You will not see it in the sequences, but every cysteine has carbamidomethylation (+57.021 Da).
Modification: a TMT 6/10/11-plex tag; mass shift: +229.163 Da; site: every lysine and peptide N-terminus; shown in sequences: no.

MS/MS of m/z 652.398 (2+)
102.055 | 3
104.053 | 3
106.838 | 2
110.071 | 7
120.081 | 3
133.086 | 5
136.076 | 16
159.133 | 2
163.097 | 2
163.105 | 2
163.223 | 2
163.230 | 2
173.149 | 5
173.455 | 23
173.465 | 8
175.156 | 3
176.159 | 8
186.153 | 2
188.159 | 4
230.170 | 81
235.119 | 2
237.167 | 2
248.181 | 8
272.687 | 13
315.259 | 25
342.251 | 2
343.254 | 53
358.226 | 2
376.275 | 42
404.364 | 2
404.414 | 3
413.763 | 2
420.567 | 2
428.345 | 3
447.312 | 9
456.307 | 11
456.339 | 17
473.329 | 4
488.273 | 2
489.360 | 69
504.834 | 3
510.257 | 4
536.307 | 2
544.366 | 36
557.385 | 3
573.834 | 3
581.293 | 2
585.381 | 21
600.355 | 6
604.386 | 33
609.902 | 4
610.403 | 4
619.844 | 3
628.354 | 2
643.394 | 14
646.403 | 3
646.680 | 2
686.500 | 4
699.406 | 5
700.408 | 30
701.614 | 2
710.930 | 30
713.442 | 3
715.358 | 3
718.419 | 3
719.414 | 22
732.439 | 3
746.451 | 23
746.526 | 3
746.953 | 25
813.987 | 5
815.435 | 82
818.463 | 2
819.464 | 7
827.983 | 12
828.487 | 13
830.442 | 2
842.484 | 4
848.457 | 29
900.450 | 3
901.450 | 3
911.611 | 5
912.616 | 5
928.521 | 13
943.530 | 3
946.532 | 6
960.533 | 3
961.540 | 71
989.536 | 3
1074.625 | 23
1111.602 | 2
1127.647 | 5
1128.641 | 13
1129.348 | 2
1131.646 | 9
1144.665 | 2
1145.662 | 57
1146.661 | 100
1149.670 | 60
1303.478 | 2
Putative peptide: ILEDDLK - 99%
Molecular formula: C53[13C]8H104N10[15N]2O18 | Monoisotopic mass: 1302.7801 Da | Matched intensity: 47% | Bonds covered: 6 of 6 | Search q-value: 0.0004 | Organism: Homo sapiens | Stretches of unproven order: none
Peak assignments: 102.06 E immonium, 230.17 whole tag, 315.26 a1, 343.25 b1, 376.28 y1, 428.35 a2, 456.34 b2, 489.36 y2, 557.39 a3, 585.38 b3, 604.39 y3, 643.39 p-H2O++, 700.41 b4, 719.41 y4, 815.44 b5, 830.44 y5-H2O, 848.46 y5, 928.52 b6, 943.53 y6-H2O, 961.54 y6

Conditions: Taxonomy: Homo sapiens. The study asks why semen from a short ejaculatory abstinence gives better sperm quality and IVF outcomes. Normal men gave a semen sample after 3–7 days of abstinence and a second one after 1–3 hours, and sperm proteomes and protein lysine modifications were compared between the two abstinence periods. Enzyme: trypsin. The peptide ions were fragmented by HCD; the mass spectrometer was Orbitrap Fusion.